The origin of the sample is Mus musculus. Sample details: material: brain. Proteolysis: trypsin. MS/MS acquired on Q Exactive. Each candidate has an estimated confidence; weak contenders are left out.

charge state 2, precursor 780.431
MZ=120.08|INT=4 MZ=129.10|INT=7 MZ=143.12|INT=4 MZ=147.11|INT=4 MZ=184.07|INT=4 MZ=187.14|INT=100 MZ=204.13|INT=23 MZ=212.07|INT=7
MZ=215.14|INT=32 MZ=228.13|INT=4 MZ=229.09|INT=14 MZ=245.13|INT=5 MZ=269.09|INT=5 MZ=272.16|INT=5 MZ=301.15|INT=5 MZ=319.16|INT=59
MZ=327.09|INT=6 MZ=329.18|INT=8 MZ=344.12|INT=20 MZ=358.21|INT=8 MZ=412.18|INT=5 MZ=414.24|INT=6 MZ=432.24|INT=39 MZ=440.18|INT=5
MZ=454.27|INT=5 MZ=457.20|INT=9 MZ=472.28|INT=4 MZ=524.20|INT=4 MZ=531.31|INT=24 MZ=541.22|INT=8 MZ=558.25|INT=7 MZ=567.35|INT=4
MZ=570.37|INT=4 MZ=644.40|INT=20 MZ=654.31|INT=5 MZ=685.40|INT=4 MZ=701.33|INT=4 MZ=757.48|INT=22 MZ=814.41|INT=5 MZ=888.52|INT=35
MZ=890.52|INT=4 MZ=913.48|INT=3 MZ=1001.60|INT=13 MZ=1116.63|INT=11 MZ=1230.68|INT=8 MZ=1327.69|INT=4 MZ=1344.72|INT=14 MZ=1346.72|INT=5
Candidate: TLDNDIMLIKLSSP
Reliability: strong
Could also be: none
Mods: none
Formula: C68H118N16O23S
Calculated monoisotopic mass: 1558.8276 Da
Explained intensity: 49%
Bonds covered: 8 of 13
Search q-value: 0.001
Precursor neutral mass: 1558.847 Da
Ions assigned: 187.14 [a2+], 215.14 [b2+], 245.13 [internal IM], 358.21 [internal IML], 531.31 [y5+], 541.22 [b5-H2O+], 644.40 [y6+], 654.31 [b6-H2O+], 757.48 [y7+], 888.52 [y8+], 1001.60 [y9+], 1116.63 [y10+], 1230.68 [y11+], 1327.69 [y12-H2O+]